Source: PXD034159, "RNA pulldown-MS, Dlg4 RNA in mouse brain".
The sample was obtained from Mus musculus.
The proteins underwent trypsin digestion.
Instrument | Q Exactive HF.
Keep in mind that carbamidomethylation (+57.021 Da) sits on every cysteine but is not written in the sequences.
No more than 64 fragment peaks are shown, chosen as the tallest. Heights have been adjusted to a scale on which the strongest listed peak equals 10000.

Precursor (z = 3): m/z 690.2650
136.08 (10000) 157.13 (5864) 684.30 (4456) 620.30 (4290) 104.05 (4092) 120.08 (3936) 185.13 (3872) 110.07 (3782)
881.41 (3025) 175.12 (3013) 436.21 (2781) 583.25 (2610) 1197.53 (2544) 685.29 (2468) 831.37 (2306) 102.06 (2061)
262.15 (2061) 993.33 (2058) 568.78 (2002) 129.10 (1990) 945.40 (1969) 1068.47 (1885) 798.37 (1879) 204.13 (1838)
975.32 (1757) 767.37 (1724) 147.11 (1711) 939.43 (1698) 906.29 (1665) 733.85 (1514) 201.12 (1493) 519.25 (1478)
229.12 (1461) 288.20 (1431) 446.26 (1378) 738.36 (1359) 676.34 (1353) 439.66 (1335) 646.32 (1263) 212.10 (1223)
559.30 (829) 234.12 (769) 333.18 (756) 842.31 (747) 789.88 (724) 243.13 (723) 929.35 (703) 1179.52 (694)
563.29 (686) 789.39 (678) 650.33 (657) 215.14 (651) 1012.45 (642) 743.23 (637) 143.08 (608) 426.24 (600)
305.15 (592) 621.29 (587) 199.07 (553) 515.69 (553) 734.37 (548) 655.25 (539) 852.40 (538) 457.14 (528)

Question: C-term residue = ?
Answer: R = arginine.

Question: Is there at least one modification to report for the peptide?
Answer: Yes. Reportable: oxidation on M4 and oxidation on M15.

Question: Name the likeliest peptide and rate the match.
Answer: GGHM[Oxidation]DDGGYSMNFTM[Oxidation]SSSR (confident, 99%)

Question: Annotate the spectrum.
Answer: {"Imm-M": 104.05, "Imm-H": 110.07, "Imm-F": 120.08, "Imm-Y": 136.08, "y1": 175.12, "y2": 262.15, "y4": 436.21, "y5-CH4SO": 519.25, "y5": 583.25, "y6-CH4SO": 620.30, "y6": 684.30, "b8": 743.23, "y7-CH4SO": 767.37, "y7": 831.37, "b9-CH4SO": 842.31, "y8-CH4SO": 881.41, "b9": 906.29, "y8": 945.40, "b10-H2O": 975.32, "b10": 993.33, "y9-CH4SO": 1012.45}

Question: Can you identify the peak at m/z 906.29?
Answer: m/z 906.29 represents b9, namely the first 9 residues (GGHMDDGGY), charge 1+.

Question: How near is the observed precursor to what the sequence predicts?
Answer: Referenced to the computed m/z of 690.2646, the error is +0.5 ppm.

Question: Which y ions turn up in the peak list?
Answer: y1, y2, y4, y5, y6, y7 and y8.

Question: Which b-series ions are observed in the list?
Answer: b8, b9 and b10.